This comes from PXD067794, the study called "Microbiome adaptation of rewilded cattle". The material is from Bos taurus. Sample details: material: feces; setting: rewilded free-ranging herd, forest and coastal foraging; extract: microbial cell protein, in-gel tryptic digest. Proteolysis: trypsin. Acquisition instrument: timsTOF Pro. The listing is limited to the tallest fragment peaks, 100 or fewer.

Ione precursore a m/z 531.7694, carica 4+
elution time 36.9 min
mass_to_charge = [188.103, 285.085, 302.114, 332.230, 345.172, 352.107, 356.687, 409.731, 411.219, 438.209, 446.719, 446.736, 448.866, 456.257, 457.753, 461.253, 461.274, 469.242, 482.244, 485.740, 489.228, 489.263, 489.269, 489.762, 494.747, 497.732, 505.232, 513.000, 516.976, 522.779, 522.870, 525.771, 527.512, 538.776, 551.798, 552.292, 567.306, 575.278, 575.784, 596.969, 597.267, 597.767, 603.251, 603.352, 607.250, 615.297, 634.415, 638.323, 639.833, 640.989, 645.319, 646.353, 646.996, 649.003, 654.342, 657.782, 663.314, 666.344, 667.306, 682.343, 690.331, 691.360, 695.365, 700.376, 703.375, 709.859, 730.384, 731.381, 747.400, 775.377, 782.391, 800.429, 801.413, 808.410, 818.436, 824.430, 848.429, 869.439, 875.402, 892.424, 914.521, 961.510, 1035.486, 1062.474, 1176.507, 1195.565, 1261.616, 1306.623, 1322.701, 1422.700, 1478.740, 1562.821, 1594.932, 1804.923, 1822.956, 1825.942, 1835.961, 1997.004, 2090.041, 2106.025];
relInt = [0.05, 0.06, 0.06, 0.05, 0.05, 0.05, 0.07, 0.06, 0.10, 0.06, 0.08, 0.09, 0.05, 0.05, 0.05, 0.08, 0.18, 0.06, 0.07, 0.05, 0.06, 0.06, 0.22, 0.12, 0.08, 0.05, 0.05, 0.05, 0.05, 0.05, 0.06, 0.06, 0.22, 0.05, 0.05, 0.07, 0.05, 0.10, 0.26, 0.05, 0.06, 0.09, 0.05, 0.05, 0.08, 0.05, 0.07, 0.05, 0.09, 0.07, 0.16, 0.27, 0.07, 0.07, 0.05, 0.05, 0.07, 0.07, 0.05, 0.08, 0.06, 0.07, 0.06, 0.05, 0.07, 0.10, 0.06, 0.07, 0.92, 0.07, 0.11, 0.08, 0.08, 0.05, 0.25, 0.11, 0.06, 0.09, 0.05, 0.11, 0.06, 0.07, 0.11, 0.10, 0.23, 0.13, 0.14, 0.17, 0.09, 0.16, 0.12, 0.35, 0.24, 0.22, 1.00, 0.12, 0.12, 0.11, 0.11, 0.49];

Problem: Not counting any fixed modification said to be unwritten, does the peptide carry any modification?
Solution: None.

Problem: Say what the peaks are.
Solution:
y3 +GKK 332.230
y4 +E 461.274
y6 +NA 646.353
y7 +T 747.400
y8 +A 818.436
y11^2 +GNI 551.798
y15 1562.821
y17 +PY 1822.956
b2 +WD 302.114
b5 +PYK 690.331
b7 +QG 875.402
b7^2 438.209
b10^2 +FGN 597.267
b11 +I 1306.623
y7-NH3 730.384
y8-H2O 800.429
y8-NH3 801.413
y9-NH3^2 457.753
y13-NH3^2 645.319
y17-H2O 1804.923
b9-NH3 1062.474
b10-NH3 1176.507
parent-NH3^4 527.512
int. KQGF 461.253
b10^2 iso1 597.767

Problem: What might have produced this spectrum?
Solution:
1) WDPYKQGFGNIATNAEGKK	confident, 99%

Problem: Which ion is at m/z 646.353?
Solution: That's y6 at m/z 646.353, in other words the last 6 residues (NAEGKK), charge 1+.

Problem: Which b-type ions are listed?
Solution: b2, b5, b7, b10 and b11.

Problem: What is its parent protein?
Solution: Fibrinogen beta chain (FGB, P02676), residues 273 to 291.

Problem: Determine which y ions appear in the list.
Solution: y3, y4, y6, y7, y8, y11, y15 and y17.